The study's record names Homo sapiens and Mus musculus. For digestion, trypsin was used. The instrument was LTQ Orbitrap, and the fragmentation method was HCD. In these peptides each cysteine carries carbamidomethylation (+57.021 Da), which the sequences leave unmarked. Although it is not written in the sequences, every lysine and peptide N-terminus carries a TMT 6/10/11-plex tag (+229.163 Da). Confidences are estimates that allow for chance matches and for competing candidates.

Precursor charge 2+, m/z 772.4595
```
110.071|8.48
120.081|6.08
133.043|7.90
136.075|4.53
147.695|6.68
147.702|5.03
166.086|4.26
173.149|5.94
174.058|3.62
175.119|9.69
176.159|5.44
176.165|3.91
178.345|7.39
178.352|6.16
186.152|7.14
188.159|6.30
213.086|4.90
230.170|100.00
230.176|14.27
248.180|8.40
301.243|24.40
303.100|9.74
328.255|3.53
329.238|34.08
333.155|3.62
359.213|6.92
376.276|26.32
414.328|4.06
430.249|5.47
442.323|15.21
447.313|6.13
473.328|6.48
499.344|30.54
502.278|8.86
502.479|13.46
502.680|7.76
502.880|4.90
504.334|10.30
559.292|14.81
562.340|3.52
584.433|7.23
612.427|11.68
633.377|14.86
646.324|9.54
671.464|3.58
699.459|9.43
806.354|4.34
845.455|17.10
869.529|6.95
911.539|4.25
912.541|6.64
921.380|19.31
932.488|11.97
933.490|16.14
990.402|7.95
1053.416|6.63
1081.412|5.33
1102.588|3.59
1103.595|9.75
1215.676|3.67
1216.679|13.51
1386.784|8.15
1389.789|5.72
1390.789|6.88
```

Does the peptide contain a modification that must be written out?
None.

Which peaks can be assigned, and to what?
376.276,y1+
504.334,y2+
633.377,y3+
845.455,y5+
932.488,y6+
1102.588,y8+
1215.676,y9+
329.238,b1+
442.323,b2+
499.344,b3+
612.427,b4+
699.459,b5+
911.539,b7+
301.243,a1+
414.328,a2+
584.433,a4+
671.464,a5+
230.170,cleaved tag

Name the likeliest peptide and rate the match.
{"VLGISPDEQK": "confident"}